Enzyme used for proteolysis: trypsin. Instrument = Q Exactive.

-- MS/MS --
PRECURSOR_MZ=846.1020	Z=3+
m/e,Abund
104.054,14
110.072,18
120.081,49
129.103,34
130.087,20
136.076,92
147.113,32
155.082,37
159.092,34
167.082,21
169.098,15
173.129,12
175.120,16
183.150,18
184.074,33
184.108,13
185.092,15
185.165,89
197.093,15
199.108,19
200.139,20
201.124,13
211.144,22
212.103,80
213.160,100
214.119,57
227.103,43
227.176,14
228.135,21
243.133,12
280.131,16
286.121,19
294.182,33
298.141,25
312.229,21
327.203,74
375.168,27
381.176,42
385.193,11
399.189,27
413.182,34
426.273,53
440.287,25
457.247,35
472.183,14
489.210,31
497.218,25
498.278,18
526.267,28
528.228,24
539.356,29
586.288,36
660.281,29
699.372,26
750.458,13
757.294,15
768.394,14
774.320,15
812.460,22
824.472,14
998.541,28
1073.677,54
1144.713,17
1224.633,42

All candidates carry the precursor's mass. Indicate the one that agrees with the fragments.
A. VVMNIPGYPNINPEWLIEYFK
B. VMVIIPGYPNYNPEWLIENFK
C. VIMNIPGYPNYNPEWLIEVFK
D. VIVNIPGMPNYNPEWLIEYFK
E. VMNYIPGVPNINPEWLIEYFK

Answer: D
Ion types: b and y; matched: 8 for A, 2 for B, 3 for C, 13 for D and 8 for E.

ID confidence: 0.99
Peaks accounted for: 104.05 imm. M | 120.08 imm. F | 129.10 y1-H2O | 130.09 y1-NH3 | 136.08 imm. Y | 147.11 y1 | 155.08 int. PG | 159.09 imm. W | 183.15 int. IP-CO | 184.11 int. PN-CO | 185.17 a2 | 199.11 int. PE-CO | 200.14 int. NI-CO | 211.14 int. IP | 212.10 int. PN | 213.16 b2 | 214.12 int. VN | 227.10 int. PE | 227.18 int. LI | 228.14 int. NI | 243.13 int. IE | 286.12 int. PGM | 294.18 y2 | 312.23 b3 | 327.20 int. IVN | 375.17 int. PNY | 413.18 int. PEW | 426.27 b4 | 440.29 int. IVNI | 457.25 y3 | 489.21 int. PNYN | 497.22 int. PGMPN | 526.27 int. PEWL | 539.36 b5 | 586.29 y4 | 660.28 int. PGMPNY | 699.37 y5 | 768.39 int. PEWLIE | 812.46 y6 | 824.47 b8 | 998.54 y7 | 1224.63 y9